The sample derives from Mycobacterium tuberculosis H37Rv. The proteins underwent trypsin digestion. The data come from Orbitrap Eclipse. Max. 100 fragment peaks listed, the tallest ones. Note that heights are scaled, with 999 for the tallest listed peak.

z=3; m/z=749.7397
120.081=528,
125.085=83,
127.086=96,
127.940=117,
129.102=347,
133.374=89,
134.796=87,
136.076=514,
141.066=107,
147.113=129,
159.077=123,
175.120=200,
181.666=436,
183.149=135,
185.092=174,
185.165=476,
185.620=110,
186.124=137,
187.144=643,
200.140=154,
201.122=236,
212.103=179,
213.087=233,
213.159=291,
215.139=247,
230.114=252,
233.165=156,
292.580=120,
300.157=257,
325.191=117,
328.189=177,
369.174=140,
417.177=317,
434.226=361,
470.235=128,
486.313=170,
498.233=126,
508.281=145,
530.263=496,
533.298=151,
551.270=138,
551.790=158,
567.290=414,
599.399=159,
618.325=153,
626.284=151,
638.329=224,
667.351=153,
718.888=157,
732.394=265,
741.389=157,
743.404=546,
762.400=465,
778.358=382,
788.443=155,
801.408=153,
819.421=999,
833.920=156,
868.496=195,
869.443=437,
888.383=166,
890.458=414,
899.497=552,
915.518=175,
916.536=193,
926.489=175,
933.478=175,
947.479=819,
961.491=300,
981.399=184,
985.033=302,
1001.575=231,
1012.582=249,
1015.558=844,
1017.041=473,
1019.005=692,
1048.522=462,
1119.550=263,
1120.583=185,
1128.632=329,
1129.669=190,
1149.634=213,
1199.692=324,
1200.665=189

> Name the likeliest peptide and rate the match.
{"DPFGIKPLFIATGAGGTAVASEK": "near certain"}

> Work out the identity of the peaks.
imm F = 120.081, y1-H2O = 129.102, y1 = 147.113, a2 = 185.092, internal-ATG-H2O = 212.103, b2 = 213.087, internal-ATG = 230.114, b4 = 417.177, y4 = 434.226, b9++ = 508.281, b5 = 530.263, y5 = 533.298, y13-H2O++ = 551.270, b15++ = 743.404, y8 = 762.400, y9-H2O = 801.408, y9 = 819.421, b8 = 868.496, y10 = 890.458, y11 = 947.479, b9 = 1015.558, y12 = 1048.522, y13 = 1119.550, b10 = 1128.632, b11 = 1199.692
Apparently also in the isolation window: VLDALADDMGVHLGVPTVEAAR (3+, m/z 750.39): y1 = 175.120, b2 = 213.159, b3 = 328.189, y9 = 899.497, y10 = 1012.582, y11 = 1149.634